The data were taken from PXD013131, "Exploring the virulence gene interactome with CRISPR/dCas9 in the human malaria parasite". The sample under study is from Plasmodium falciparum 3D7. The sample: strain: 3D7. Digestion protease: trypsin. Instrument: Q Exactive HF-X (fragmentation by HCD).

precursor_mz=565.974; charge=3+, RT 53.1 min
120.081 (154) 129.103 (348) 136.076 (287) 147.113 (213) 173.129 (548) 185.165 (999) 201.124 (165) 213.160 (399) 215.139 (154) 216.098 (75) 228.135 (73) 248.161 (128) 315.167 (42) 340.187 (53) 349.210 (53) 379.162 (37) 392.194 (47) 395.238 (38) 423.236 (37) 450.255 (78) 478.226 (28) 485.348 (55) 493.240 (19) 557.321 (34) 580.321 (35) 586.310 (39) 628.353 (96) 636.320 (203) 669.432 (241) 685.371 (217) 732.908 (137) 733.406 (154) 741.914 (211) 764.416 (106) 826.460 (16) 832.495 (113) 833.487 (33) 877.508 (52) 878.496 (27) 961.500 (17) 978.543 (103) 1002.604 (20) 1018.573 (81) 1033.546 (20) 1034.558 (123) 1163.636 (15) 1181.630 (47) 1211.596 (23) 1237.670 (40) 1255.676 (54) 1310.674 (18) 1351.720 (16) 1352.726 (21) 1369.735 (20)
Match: TVVTNYWYPSPIKK
Estimated confidence: secure, 99%
Lower-ranked matches: none found
Monoisotopic mass: 1694.9032 Da; Intensity explained: 34%; Bond coverage: 7 of 13
Explained peaks: 173.13 a2; 129.10 y1-H2O; 136.08 imm(Y); 669.43 y6; 147.11 y1; 201.12 b2; 832.50 y7; 1018.57 y8; 485.35 y4; 1181.63 y9; 315.17 internal-VTN; 379.16 internal-TNY; 1163.64 y9-H2O